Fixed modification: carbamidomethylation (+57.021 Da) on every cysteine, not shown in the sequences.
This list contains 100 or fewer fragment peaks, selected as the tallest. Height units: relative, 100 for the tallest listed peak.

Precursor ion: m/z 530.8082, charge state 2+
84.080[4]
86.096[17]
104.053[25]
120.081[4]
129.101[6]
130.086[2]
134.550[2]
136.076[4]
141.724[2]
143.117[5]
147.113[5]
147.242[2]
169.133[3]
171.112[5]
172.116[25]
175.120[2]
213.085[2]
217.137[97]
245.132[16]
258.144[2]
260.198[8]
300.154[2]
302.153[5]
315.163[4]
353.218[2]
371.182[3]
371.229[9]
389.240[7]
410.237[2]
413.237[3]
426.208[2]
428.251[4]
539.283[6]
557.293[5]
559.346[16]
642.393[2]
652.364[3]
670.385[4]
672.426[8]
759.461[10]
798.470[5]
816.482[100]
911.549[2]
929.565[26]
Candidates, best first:
1. MLGSLGIELK (99%)
Precursor mass error: +1.9 ppm
Intensity explained: 83%
Cleavages seen: 8 of 9
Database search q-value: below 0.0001
From protein: Translation elongation factor 2 family protein, putative (TGME49_205470, S8F5K7)
Organism: Toxoplasma gondii
Order not shown by the fragments: G6-I7
Fragment matches: y8 816.482, a2 217.137, y9 929.565, imm. M 104.053, imm. L/I 86.096, y5 559.346, b2 245.132, y7 759.461, y3-H2O 371.229, y2 260.198, y6 672.426, y3 389.240, y1-H2O 129.101, y8-H2O 798.470, y1 147.113, b3 302.153, LG internal 171.112, LG-CO internal 143.117, imm. K-NH3 84.080, LGIE internal 413.237, y1-NH3 130.086, GIE internal 300.154, y9-H2O 911.549, LGS internal 258.144

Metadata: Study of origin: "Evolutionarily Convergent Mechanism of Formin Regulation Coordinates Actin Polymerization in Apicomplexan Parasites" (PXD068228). Sample organism: Toxoplasma gondii ME49. enzyme=trypsin. MS instrument: Orbitrap Eclipse.